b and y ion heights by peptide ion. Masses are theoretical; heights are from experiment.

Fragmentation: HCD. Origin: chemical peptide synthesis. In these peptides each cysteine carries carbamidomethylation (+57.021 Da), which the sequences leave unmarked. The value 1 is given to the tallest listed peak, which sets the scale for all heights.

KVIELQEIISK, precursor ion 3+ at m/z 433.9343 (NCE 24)
147.113/0.11 y1
228.171/0.03 b2
230.660/0.05 y4++
234.145/0.42 y2
235.652/0.04 b4++
292.194/0.04 b5++
341.255/0.18 b3
347.229/0.43 y3
356.224/0.10 b6++
359.211/0.06 y6++
415.753/0.03 y7++
420.745/0.03 b7++
460.313/0.35 y4
470.297/0.80 b4
583.381/0.57 b5
589.356/1.00 y5
711.440/0.16 b6
717.414/0.30 y6
840.483/0.23 b7
953.567/0.05 b8

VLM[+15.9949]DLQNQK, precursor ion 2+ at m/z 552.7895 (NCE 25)
147.113/0.06 y1
213.160/0.43 b2
275.171/0.04 y2
360.195/0.09 b3
389.214/0.18 y3
446.713/0.59 y7++
475.222/0.09 b4
503.255/0.67 y8++
517.273/0.18 y4
588.306/0.07 b5
630.357/0.14 y5
716.365/0.06 b6
745.384/0.49 y6
830.408/0.02 b7
892.419/1.00 y7
958.466/0.03 b8
1005.503/0.08 y8

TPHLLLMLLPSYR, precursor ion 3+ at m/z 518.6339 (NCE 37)
175.119/0.15 y1
261.637/0.20 y4++
336.167/0.03 b3
338.182/0.04 y2
425.214/0.15 y3
449.251/0.06 b4
522.267/1.00 y4
562.335/0.10 b5
635.351/0.13 y5
675.419/0.19 b6
748.435/0.06 y6
806.459/0.19 b7
919.543/0.06 b8

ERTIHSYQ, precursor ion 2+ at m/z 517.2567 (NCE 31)
147.076/1.00 y1
286.151/0.05 b2
310.140/0.44 y2
319.174/0.53 b5++
362.690/0.97 b6++
387.199/0.04 b3
397.172/0.13 y3
444.222/0.60 b7++
452.735/0.23 y7++
500.283/0.22 b4
534.231/0.14 y4
637.342/0.81 b5
647.315/0.05 y5
724.374/0.51 b6
887.437/0.39 b7

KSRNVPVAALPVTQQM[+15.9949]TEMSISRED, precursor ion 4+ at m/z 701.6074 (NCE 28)
134.045/0.11 y1
391.238/0.10 b7++
419.188/0.10 y3
426.756/0.12 b8++
445.270/0.05 b13+++
462.275/0.59 b9++
506.221/0.31 y4
518.817/1.00 b10++
530.642/0.05 b15+++
567.343/0.11 b11++
579.654/0.07 b16+++
616.877/0.29 b12++
619.305/0.21 y5
667.401/0.18 b13++
671.784/0.07 y11++
706.337/0.35 y6
731.430/0.16 b14++
795.460/0.17 b15++
837.377/0.44 y7
868.977/0.09 b16++
884.398/0.16 y15++
923.542/0.14 b9
966.420/0.15 y8
984.023/0.07 b18++
1036.626/0.23 b10
1067.467/0.23 y9
1214.503/0.07 y10

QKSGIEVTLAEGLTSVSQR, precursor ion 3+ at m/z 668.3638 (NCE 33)
175.119/0.21 y1
303.178/0.05 y2
371.708/0.04 b7++
390.210/0.26 y3
422.232/0.07 b8++
489.278/0.20 y4
514.298/0.10 b5
576.310/0.51 y5
607.325/0.04 b12++
643.341/0.11 b6
677.358/1.00 y6
742.409/0.08 b7
790.442/0.38 y7
807.441/0.07 b16++
830.449/0.06 y16++
843.457/0.15 b8
847.463/0.87 y8
956.541/0.04 b9
976.506/0.51 y9
1027.578/0.04 b10
1047.543/0.41 y10
1156.621/0.05 b11
1160.627/0.08 y11
1213.642/0.09 b12
1261.675/0.04 y12

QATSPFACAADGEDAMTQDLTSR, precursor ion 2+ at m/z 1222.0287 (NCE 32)
175.119/0.32 y1
200.103/0.42 b2
262.151/0.38 y2
301.151/0.21 b3
363.199/0.43 y3
388.183/0.17 b4
476.283/1.00 y4
591.310/0.46 y5
703.341/0.12 b7
719.368/0.26 y6
820.416/0.68 y7
934.409/0.11 b9
951.456/0.36 y8
1005.446/0.08 b10
1022.494/0.72 y9
1028.441/0.12 y19++
1137.521/0.34 y10
1323.584/0.84 y12
1438.611/0.45 y13
1509.649/0.43 y14
1580.686/0.46 y15
1724.689/0.15 b17
1740.716/0.20 y16
1811.753/0.16 y17

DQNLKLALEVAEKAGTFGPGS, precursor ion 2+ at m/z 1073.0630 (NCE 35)
163.071/0.01 y2
244.093/0.70 b2
260.124/0.45 y3
317.146/0.27 y4
358.136/1.00 b3
464.214/0.12 y5
471.220/0.46 b4
565.262/0.05 y6
599.315/0.06 b5
622.283/0.06 y7
693.320/0.09 y8
712.399/0.38 b6
783.436/0.19 b7
821.415/0.19 y9
837.957/0.05 y17++
841.460/0.02 b16++
896.520/0.09 b8
950.458/0.09 y10
1015.549/0.03 y20++
1021.495/0.18 y11
1025.563/0.06 b9
1120.563/0.11 y12
1124.631/0.04 b10
1195.668/0.03 b11
1249.606/0.09 y13
1324.711/0.04 b12
1362.690/0.08 y14
1433.727/0.08 y15
1546.811/0.04 y16

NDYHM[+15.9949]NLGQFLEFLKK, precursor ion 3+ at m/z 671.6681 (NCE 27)
147.113/0.29 y1
230.077/0.37 b2
275.208/0.24 y2
388.292/0.12 y3
389.247/0.14 y6++
393.140/0.12 b3
396.142/0.19 b6++
452.685/0.32 b7++
462.781/0.42 y7++
481.195/0.24 b8++
526.811/0.10 y8++
530.199/0.11 b4
535.360/0.37 y4
545.225/0.44 b9++
555.321/0.24 y9++
611.863/0.10 y10++
618.759/0.33 b10++
664.403/0.80 y5
668.885/0.06 y11++
675.301/0.11 b11++
677.235/0.09 b5
739.822/0.11 b12++
742.403/0.16 y12++
777.487/0.95 y6
791.278/0.49 b6
810.932/0.45 y13++
813.356/0.06 b13++
869.898/0.02 b14++
892.464/0.26 y14++
904.362/0.22 b7
924.555/1.00 y7
933.946/0.02 b15++
949.977/0.10 y15++
961.383/0.33 b8
1052.614/0.23 y8
1089.442/0.35 b9
1109.635/0.47 y9
1236.510/0.09 b10

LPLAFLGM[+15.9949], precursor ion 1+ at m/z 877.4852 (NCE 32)
166.053/0.10 y1
211.144/0.36 b2
223.075/0.42 y2
324.228/0.22 b3
336.159/0.24 y3
395.265/0.61 b4
483.227/0.19 y4
542.334/1.00 b5
554.264/0.12 y5
655.418/0.41 b6
667.348/0.06 y6
712.439/0.17 b7
764.401/0.16 y7

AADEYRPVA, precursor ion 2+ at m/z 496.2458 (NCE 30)
143.081/0.51 b2
258.108/0.22 b3
286.176/0.11 y3
353.661/0.04 b6++
387.151/0.04 b4
402.188/0.05 b7++
425.209/0.02 y7++
442.277/0.17 y4
451.722/0.02 b8++
460.727/0.02 y8++
605.341/0.54 y5
706.315/0.09 b6
734.383/0.36 y6
849.410/1.00 y7
902.437/0.03 b8
920.447/0.13 y8